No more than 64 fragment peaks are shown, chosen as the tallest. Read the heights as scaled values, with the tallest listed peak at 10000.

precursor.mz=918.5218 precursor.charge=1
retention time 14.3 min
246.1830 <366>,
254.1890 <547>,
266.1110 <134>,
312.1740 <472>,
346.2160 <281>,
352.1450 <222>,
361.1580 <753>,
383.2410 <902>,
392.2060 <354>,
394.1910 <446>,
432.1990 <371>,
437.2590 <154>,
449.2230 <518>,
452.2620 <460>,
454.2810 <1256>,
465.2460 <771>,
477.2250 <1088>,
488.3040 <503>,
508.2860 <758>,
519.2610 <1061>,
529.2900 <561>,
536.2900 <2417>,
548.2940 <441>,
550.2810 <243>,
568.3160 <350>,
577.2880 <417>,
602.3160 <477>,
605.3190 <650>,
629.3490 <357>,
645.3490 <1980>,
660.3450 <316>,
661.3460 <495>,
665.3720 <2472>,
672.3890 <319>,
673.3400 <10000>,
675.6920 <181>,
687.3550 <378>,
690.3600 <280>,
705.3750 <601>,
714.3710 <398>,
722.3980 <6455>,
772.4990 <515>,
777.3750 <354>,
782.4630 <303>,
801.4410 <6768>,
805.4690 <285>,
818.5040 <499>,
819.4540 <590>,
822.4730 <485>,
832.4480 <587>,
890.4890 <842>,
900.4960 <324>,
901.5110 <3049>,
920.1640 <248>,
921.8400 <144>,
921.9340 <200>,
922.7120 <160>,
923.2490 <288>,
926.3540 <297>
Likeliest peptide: PVGPNAHKV
Certainty: 0.99
Next best: none found
Modified residues: none | Theoretical neutral mass: 917.5083 Da | Backbone bonds with an ion: 7 of 8 | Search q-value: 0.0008 | Protein: Splicing factor 3B subunit 2 (SF3B2, Q13435) | Location: 620-628 | Precursor neutral mass: 917.515 Da
Marked peaks:
y2 +KV	246.1830
y3 +H	383.2410
y4 +A	454.2810
y5 +N	568.3160
y6 +P	665.3720
y7 +G	722.3980
b5	465.2460
b6 +A	536.2900
b7 +H	673.3400
b8 +K	801.4410
y4-NH3	437.2590
y7-NH3	705.3750
b6-NH3	519.2610
a6	508.2860
a7	645.3490
prec-H2O	900.4960
prec-NH3	901.5110
PNAHK internal	548.2940

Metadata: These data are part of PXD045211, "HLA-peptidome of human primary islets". The biological material was derived from Homo sapiens. No protease digestion was performed before the peptides were measured. The spectra were recorded on timsTOF SCP.